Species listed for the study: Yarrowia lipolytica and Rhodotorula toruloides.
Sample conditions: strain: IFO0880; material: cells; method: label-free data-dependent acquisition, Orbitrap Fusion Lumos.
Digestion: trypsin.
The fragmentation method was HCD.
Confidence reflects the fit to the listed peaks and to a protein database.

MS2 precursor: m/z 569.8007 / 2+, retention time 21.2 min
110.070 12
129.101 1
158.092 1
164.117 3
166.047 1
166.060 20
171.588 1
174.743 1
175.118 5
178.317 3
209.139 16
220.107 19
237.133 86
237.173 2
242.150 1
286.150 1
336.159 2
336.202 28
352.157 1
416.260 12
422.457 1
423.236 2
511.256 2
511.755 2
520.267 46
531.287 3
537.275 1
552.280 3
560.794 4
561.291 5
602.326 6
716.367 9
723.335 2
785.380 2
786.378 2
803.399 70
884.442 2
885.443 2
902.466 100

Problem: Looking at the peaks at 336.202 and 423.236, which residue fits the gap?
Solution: The interval measures 87.034 and matches serine (S), residue mass 87.032.

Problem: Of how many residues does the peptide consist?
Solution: Its length is 10 residues.

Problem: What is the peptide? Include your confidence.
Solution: VHVSNADLQR (0.99)

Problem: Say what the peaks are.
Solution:
mz,ion
110.070,imm. H
158.092,y1-NH3+
175.118,y1+
209.139,a2+
237.133,b2+
242.150,internal LQ
286.150,y2-NH3+
336.202,b3+
416.260,y3+
423.236,b4+
511.256,y9-H2O++
511.755,y9-NH3++
520.267,y9++
531.287,y4+
537.275,b5+
560.794,prec-H2O++
561.291,prec-NH3++
602.326,y5+
716.367,y6+
723.335,b7+
785.380,y7-H2O+
786.378,y7-NH3+
803.399,y7+
885.443,y8-NH3+
902.466,y8+